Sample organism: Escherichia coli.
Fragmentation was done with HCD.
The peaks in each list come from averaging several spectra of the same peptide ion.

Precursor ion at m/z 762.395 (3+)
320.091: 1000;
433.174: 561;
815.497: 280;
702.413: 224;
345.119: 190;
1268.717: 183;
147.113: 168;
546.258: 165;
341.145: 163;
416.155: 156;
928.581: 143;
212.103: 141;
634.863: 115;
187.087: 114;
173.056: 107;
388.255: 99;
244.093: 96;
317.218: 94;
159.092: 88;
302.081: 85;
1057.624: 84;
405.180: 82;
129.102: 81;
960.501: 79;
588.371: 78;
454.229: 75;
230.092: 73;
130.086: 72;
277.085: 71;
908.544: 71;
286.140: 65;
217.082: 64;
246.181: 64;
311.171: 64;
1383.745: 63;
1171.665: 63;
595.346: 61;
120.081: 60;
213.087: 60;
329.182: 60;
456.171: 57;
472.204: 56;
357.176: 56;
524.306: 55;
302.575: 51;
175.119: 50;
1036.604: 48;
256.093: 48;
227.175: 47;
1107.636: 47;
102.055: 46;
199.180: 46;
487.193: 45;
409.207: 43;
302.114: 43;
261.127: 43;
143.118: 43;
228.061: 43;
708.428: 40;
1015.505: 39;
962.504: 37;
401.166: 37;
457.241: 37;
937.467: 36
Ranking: {"[Carbamyl]-EM[Oxidation]LIADGIDPNELLNSLAAVK": 0.99}
Theoretical neutral mass: 2284.1621 Da | Cleavages seen: 16 of 20 | Protein: DNA-binding protein H-NS (hns, P0ACF8) | Protein positions: 63-83 | Species: Escherichia coli | Stretches of unproven order: A5-I8, S16-L17
What each peak is: 102.055: E immonium, 129.102: y1-H2O, 130.086: y1-NH3, 147.113: y1, 173.056: b1, 199.180: internal-LI-CO, 212.103: internal-PN, 213.087: internal-DP, 227.175: internal-LI, 244.093: internal-NE, 246.181: y2, 256.093: b2-CH4SO, 261.127: internal-M[Oxidation]L, 286.140: internal-DGI, 302.081: b2-H2O, 317.218: y3, 320.091: b2, 341.145: internal-PNE, 357.176: internal-NEL, 388.255: y4, 401.166: internal-DGID, 405.180: a3, 433.174: b3, 454.229: internal-PNEL, 456.171: internal-DPNE, 546.258: b4, 588.371: y6, 634.863: y12^2, 702.413: y7, 815.497: y8, 928.581: y9, 1057.624: y10, 1171.665: y11, 1268.717: y12, 1383.745: y13